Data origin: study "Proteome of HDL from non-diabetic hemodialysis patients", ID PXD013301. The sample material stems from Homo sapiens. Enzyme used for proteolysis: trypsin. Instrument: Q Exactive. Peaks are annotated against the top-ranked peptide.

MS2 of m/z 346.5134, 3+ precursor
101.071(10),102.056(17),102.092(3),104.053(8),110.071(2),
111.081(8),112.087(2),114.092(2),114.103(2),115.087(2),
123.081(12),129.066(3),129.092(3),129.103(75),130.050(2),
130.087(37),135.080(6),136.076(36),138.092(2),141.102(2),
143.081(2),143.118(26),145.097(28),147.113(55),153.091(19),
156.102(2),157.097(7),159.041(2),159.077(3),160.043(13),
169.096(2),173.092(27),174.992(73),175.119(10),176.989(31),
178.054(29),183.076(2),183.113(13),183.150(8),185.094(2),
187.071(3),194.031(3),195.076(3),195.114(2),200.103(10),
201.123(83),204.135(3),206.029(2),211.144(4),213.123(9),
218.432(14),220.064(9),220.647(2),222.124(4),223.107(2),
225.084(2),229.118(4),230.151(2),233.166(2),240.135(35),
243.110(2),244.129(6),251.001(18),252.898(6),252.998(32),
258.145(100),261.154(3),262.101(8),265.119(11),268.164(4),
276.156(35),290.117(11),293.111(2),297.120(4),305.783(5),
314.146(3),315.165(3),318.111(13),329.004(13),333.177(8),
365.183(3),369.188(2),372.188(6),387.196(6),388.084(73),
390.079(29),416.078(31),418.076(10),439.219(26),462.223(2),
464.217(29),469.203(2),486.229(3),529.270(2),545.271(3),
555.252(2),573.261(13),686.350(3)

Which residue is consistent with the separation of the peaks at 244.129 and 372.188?
The gap amounts to 128.059; the matching residue is glutamine (Q) at residue mass 128.059.

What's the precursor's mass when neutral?
1036.518 Da, which is the difference m/z − 1.00728 multiplied by 3.

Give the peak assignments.
y1 at 147.11, y2 at 276.16, y3 at 439.22, b2 at 173.09, b3 at 244.13, b4 at 372.19, b5 at 486.23, y1-18 at 129.10, y1-17 at 130.09, y2-18 at 258.15, b5-17 at 469.20, a2 at 145.10, internal AQN at 314.15, imm(Q) at 101.07, imm(E) at 102.06, imm(Y) at 136.08

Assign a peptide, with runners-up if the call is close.
TAAQNLYEK
Reliability: 99%
Also possible: none